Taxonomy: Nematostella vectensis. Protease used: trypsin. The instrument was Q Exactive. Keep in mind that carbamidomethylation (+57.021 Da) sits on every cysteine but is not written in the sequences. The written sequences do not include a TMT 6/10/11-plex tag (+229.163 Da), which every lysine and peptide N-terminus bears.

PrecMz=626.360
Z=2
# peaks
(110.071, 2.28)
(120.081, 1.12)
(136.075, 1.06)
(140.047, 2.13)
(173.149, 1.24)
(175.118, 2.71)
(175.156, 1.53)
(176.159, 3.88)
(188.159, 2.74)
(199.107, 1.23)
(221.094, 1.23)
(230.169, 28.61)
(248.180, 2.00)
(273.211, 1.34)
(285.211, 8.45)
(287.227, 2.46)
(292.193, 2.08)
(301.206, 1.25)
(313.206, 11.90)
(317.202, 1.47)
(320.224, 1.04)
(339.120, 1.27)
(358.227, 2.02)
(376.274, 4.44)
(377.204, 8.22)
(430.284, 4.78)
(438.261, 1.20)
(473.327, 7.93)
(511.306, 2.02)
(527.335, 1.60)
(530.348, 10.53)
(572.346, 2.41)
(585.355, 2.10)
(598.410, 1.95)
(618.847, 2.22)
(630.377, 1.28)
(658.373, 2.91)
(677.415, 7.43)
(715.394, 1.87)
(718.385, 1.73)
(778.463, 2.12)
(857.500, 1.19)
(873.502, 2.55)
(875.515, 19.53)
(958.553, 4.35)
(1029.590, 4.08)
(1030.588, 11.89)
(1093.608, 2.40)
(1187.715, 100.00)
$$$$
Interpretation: M[Oxidation]PTFGPK (very strong, 99%)
Modifications: oxidation on M1; Chemical formula: C52[13C]8H96N10[15N]2O14S; Calculated mass: 1250.7099 Da; Bonds covered: 6 of 6; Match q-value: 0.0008; Protein match: Saccharopine dehydrogenase NADP binding domain-containing protein (NEMVEDRAFT_v1g179729, A7RMC7); Organism: Nematostella vectensis; Neutral mass: 1250.705 Da; Order not shown by the fragments: none
Marked peaks:
376.274: y1
473.327: y2
530.348: y3
677.415: y4
778.463: y5
875.515: y6
438.261: y6++
377.204: b1
857.500: y6-H2O
511.306: b3-CH4SO
658.373: b4-CH4SO
715.394: b5-CH4SO
120.081: imm(F)
230.169: whole tag